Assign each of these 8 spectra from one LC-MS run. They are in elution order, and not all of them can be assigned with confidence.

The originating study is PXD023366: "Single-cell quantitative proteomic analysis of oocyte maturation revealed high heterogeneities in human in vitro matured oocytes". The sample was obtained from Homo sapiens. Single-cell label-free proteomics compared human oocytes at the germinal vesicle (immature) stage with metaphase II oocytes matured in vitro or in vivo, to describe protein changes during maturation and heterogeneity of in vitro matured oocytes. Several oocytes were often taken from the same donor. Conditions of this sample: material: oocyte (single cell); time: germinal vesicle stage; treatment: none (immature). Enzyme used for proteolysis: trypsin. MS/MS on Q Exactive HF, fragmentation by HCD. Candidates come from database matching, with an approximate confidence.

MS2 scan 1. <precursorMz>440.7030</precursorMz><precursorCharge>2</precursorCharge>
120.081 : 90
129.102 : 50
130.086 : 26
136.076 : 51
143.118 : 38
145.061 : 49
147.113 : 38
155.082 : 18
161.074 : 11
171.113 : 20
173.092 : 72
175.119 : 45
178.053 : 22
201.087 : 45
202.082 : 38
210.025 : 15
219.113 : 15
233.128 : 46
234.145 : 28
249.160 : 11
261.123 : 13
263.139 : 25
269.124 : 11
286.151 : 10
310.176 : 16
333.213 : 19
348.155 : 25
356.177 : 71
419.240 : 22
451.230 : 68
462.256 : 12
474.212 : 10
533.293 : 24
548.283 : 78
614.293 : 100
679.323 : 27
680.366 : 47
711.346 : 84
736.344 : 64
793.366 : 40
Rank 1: SGGMERPF
Conf.: 0.99
Precursor neutral mass: 879.391 Da
Stretches of unproven order: P7-F8
Marked peaks:
120.081 : 90 immonium F
129.102 : 50 n/a
130.086 : 26 n/a
136.076 : 51 n/a
143.118 : 38 n/a
145.061 : 49 b2
147.113 : 38 n/a
155.082 : 18 n/a
161.074 : 11 n/a
171.113 : 20 n/a
173.092 : 72 n/a
175.119 : 45 n/a
178.053 : 22 n/a
201.087 : 45 n/a
202.082 : 38 b3
210.025 : 15 n/a
219.113 : 15 n/a
233.128 : 46 n/a
234.145 : 28 n/a
249.160 : 11 n/a
261.123 : 13 n/a
263.139 : 25 y2
269.124 : 11 n/a
286.151 : 10 n/a
310.176 : 16 n/a
333.213 : 19 n/a
348.155 : 25 n/a
356.177 : 71 n/a
419.240 : 22 y3
451.230 : 68 n/a
462.256 : 12 n/a
474.212 : 10 internal GMER
533.293 : 24 n/a
548.283 : 78 y4
614.293 : 100 n/a
679.323 : 27 y5
680.366 : 47 n/a
711.346 : 84 n/a
736.344 : 64 y6
793.366 : 40 y7

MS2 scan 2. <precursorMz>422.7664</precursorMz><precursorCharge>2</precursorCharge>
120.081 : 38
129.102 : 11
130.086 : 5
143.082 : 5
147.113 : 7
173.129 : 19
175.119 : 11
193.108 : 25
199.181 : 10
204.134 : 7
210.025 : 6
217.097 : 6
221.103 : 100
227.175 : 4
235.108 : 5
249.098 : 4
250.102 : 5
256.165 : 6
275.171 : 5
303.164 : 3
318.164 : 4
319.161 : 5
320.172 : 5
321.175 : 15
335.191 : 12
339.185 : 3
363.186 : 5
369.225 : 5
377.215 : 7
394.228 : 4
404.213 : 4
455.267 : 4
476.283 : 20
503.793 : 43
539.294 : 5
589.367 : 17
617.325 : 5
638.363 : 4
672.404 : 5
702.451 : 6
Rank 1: AALLVTTR
Conf.: 0.99
Precursor neutral mass: 843.518 Da
Stretches of unproven order: none
Marked peaks:
120.081 : 38 n/a
129.102 : 11 n/a
130.086 : 5 n/a
143.082 : 5 b2
147.113 : 7 n/a
173.129 : 19 n/a
175.119 : 11 y1
193.108 : 25 n/a
199.181 : 10 n/a
204.134 : 7 n/a
210.025 : 6 n/a
217.097 : 6 n/a
221.103 : 100 n/a
227.175 : 4 n/a
235.108 : 5 n/a
249.098 : 4 n/a
250.102 : 5 n/a
256.165 : 6 b3
275.171 : 5 n/a
303.164 : 3 n/a
318.164 : 4 n/a
319.161 : 5 n/a
320.172 : 5 n/a
321.175 : 15 n/a
335.191 : 12 n/a
339.185 : 3 n/a
363.186 : 5 n/a
369.225 : 5 n/a
377.215 : 7 y3
394.228 : 4 n/a
404.213 : 4 n/a
455.267 : 4 n/a
476.283 : 20 y4
503.793 : 43 n/a
539.294 : 5 n/a
589.367 : 17 y5
617.325 : 5 n/a
638.363 : 4 n/a
672.404 : 5 n/a
702.451 : 6 y6

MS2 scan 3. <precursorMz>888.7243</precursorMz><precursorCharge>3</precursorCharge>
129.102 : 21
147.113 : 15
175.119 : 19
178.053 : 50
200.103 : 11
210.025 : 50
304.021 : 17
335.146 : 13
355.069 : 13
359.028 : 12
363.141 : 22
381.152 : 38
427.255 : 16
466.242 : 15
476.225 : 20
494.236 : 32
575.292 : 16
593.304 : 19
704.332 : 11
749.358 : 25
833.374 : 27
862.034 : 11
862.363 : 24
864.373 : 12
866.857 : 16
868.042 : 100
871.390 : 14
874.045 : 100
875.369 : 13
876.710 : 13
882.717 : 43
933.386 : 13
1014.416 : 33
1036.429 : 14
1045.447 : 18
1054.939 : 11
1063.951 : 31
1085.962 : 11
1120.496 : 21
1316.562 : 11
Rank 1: EGGHIVYDQLPTPSSPDESENQAR with a calcium ion in place of two protons (+37.947 Da) (unlocalised)
Conf.: 0.40
Competing matches: anything else (0.60)
Precursor neutral mass: 2663.151 Da
Marked peaks:
129.102 : 21 n/a
147.113 : 15 n/a
175.119 : 19 y1
178.053 : 50 n/a
200.103 : 11 n/a
210.025 : 50 n/a
304.021 : 17 n/a
335.146 : 13 n/a
355.069 : 13 n/a
359.028 : 12 n/a
363.141 : 22 b4-H2O
381.152 : 38 b4
427.255 : 16 n/a
466.242 : 15 a5
476.225 : 20 b5-H2O
494.236 : 32 b5
575.292 : 16 b6-H2O
593.304 : 19 b6
704.332 : 11 y6
749.358 : 25 n/a
833.374 : 27 y7
862.034 : 11 n/a
862.363 : 24 n/a
864.373 : 12 n/a
866.857 : 16 n/a
868.042 : 100 n/a
871.390 : 14 n/a
874.045 : 100 n/a
875.369 : 13 n/a
876.710 : 13 n/a
882.717 : 43 parent-H2O^3+
933.386 : 13 n/a
1014.416 : 33 n/a
1036.429 : 14 y18^2+
1045.447 : 18 y9
1054.939 : 11 n/a
1063.951 : 31 n/a
1085.962 : 11 y19^2+
1120.496 : 21 n/a
1316.562 : 11 y12

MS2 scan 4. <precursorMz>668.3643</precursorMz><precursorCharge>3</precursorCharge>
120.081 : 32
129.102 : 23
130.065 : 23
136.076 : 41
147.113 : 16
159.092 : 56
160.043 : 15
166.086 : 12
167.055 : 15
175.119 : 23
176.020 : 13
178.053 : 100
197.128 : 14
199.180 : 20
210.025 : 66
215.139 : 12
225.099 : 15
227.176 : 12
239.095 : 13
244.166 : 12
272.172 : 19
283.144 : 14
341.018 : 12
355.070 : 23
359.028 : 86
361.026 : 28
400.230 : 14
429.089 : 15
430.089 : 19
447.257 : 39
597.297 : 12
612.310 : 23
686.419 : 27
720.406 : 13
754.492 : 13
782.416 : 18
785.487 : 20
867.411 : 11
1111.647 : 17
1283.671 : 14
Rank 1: ITAPTHVPLQYIGPN(deam)QPR
Conf.: 0.85
Competing matches: anything else (0.15)
Precursor neutral mass: 2002.071 Da
Stretches of unproven order: I1-T2, A3-V7, P8-Y11, I12-G13, P14-N15
Marked peaks:
120.081 : 32 n/a
129.102 : 23 n/a
130.065 : 23 n/a
136.076 : 41 immonium Y
147.113 : 16 n/a
159.092 : 56 n/a
160.043 : 15 n/a
166.086 : 12 n/a
167.055 : 15 n/a
175.119 : 23 y1
176.020 : 13 n/a
178.053 : 100 n/a
197.128 : 14 b2-H2O
199.180 : 20 n/a
210.025 : 66 n/a
215.139 : 12 b2
225.099 : 15 n/a
227.176 : 12 n/a
239.095 : 13 n/a
244.166 : 12 n/a
272.172 : 19 y2
283.144 : 14 n/a
341.018 : 12 n/a
355.070 : 23 n/a
359.028 : 86 n/a
361.026 : 28 n/a
400.230 : 14 y3
429.089 : 15 n/a
430.089 : 19 n/a
447.257 : 39 n/a
597.297 : 12 n/a
612.310 : 23 y5
686.419 : 27 n/a
720.406 : 13 b7
754.492 : 13 n/a
782.416 : 18 y7
785.487 : 20 n/a
867.411 : 11 n/a
1111.647 : 17 n/a
1283.671 : 14 y11

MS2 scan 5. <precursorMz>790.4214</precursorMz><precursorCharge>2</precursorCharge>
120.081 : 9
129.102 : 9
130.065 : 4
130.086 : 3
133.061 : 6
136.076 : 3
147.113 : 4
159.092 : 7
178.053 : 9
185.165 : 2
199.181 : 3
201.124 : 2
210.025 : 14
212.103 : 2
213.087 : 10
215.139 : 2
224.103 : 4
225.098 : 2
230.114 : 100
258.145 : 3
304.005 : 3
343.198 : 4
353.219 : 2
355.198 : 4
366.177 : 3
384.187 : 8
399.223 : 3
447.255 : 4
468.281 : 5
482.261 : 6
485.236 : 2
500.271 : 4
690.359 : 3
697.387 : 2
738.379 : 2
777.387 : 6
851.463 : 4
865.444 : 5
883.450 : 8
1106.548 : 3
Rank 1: EIGVTPASQPGSIIPN
Conf.: 0.90
Precursor neutral mass: 1578.828 Da
Stretches of unproven order: E1-V4, P6-Q9, P10-I13
Marked peaks:
120.081 : 9 n/a
129.102 : 9 n/a
130.065 : 4 n/a
130.086 : 3 n/a
133.061 : 6 y1
136.076 : 3 n/a
147.113 : 4 n/a
159.092 : 7 n/a
178.053 : 9 n/a
185.165 : 2 n/a
199.181 : 3 n/a
201.124 : 2 internal VT
210.025 : 14 n/a
212.103 : 2 y2-H2O
213.087 : 10 y2-NH3
215.139 : 2 a2
224.103 : 4 n/a
225.098 : 2 n/a
230.114 : 100 y2
258.145 : 3 internal GVT
304.005 : 3 n/a
343.198 : 4 y3
353.219 : 2 n/a
355.198 : 4 internal GVTP
366.177 : 3 n/a
384.187 : 8 internal PASQ
399.223 : 3 b4
447.255 : 4 n/a
468.281 : 5 internal PGSII
482.261 : 6 b5-H2O
485.236 : 2 n/a
500.271 : 4 b5
690.359 : 3 n/a
697.387 : 2 y7
738.379 : 2 n/a
777.387 : 6 n/a
851.463 : 4 n/a
865.444 : 5 b9-H2O
883.450 : 8 b9
1106.548 : 3 b12-H2O

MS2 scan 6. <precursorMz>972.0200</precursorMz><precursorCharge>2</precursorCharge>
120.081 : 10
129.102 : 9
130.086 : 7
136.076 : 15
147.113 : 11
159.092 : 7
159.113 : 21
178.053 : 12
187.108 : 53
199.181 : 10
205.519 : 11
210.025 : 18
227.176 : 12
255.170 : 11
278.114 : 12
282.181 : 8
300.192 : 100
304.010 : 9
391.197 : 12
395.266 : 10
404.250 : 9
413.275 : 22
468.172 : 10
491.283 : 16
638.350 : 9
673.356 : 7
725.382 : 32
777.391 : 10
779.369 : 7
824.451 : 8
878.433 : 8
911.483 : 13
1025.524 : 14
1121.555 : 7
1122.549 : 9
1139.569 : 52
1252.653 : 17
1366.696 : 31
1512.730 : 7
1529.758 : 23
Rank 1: SVLLYNINNSVSFSSAVK via the M+1 peak
Conf.: 0.99
Precursor neutral mass: 1942.025 Da (M+1 peak)
Stretches of unproven order: S1-V2, S15-V17
Marked peaks:
120.081 : 10 immonium F
129.102 : 9 y1-H2O
130.086 : 7 y1-NH3
136.076 : 15 immonium Y
147.113 : 11 y1
159.092 : 7 n/a
159.113 : 21 a2
178.053 : 12 n/a
187.108 : 53 b2
199.181 : 10 internal LL-CO
205.519 : 11 n/a
210.025 : 18 n/a
227.176 : 12 internal LL
255.170 : 11 n/a
278.114 : 12 internal YN
282.181 : 8 b3-H2O
300.192 : 100 b3
304.010 : 9 n/a
391.197 : 12 internal LYN
395.266 : 10 b4-H2O
404.250 : 9 y4
413.275 : 22 b4
468.172 : 10 n/a
491.283 : 16 y5
638.350 : 9 y6
673.356 : 7 b6-NH3
725.382 : 32 y7
777.391 : 10 n/a
779.369 : 7 n/a
824.451 : 8 y8
878.433 : 8 n/a
911.483 : 13 y9
1025.524 : 14 y10
1121.555 : 7 y11-H2O
1122.549 : 9 y11-NH3
1139.569 : 52 y11
1252.653 : 17 y12
1366.696 : 31 y13
1512.730 : 7 y14-NH3
1529.758 : 23 y14

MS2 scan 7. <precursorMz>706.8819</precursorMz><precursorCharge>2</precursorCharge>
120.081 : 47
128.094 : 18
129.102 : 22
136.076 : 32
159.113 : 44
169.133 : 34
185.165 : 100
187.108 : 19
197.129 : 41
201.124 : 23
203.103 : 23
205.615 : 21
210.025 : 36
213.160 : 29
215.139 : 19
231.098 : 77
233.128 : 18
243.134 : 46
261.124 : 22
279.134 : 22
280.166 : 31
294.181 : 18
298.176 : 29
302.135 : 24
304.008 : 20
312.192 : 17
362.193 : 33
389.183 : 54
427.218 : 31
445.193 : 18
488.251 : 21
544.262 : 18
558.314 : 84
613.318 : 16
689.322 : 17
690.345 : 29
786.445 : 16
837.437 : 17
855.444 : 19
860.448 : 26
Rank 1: VSDIEPTIPVTEL
Conf.: 0.85
Competing matches: anything else (0.15)
Precursor neutral mass: 1411.749 Da
Stretches of unproven order: V1-S2, I4-E5, P6-I8, P9-V10, T11-L13
Marked peaks:
120.081 : 47 n/a
128.094 : 18 n/a
129.102 : 22 n/a
136.076 : 32 n/a
159.113 : 44 a2
169.133 : 34 n/a
185.165 : 100 n/a
187.108 : 19 b2
197.129 : 41 n/a
201.124 : 23 n/a
203.103 : 23 n/a
205.615 : 21 n/a
210.025 : 36 n/a
213.160 : 29 n/a
215.139 : 19 n/a
231.098 : 77 n/a
233.128 : 18 n/a
243.134 : 46 y2-H2O
261.124 : 22 n/a
279.134 : 22 n/a
280.166 : 31 internal PVT-H2O
294.181 : 18 internal PTI-H2O
298.176 : 29 internal PVT
302.135 : 24 b3
304.008 : 20 n/a
312.192 : 17 internal PTI
362.193 : 33 y3
389.183 : 54 n/a
427.218 : 31 internal PVTE
445.193 : 18 internal SDIE
488.251 : 21 n/a
544.262 : 18 b5
558.314 : 84 y5
613.318 : 16 n/a
689.322 : 17 n/a
690.345 : 29 n/a
786.445 : 16 n/a
837.437 : 17 b8-H2O
855.444 : 19 b8
860.448 : 26 n/a

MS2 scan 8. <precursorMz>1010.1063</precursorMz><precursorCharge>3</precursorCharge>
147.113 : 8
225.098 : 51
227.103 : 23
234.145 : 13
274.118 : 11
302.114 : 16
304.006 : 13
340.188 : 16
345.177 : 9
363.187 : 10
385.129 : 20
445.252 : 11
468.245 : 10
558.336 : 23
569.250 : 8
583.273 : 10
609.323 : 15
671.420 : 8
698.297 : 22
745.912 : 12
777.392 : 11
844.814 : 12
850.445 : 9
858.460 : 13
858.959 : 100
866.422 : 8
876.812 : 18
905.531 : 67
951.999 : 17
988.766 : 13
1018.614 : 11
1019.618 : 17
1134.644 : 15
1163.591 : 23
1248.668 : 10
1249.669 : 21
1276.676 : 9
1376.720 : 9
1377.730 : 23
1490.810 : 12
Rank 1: SHC(cam)IAEVENDEM(ox)PADLPSLAADFVESK with a potassium ion in place of a proton (+37.956 Da) (unlocalised)
Conf.: 0.40
Competing matches: anything else (0.60)
Precursor neutral mass: 3027.297 Da
Marked peaks:
147.113 : 8 y1
225.098 : 51 b2
227.103 : 23 n/a
234.145 : 13 y2
274.118 : 11 n/a
302.114 : 16 n/a
304.006 : 13 n/a
340.188 : 16 n/a
345.177 : 9 y3-H2O
363.187 : 10 y3
385.129 : 20 b3
445.252 : 11 n/a
468.245 : 10 n/a
558.336 : 23 n/a
569.250 : 8 b5
583.273 : 10 n/a
609.323 : 15 y5
671.420 : 8 n/a
698.297 : 22 b6
745.912 : 12 n/a
777.392 : 11 n/a
844.814 : 12 n/a
850.445 : 9 n/a
858.460 : 13 n/a
858.959 : 100 n/a
866.422 : 8 y8
876.812 : 18 b15^2+
905.531 : 67 n/a
951.999 : 17 n/a
988.766 : 13 parent-CH4SO^3+
1018.614 : 11 n/a
1019.618 : 17 n/a
1134.644 : 15 n/a
1163.591 : 23 y11
1248.668 : 10 n/a
1249.669 : 21 n/a
1276.676 : 9 y12
1376.720 : 9 n/a
1377.730 : 23 n/a
1490.810 : 12 n/a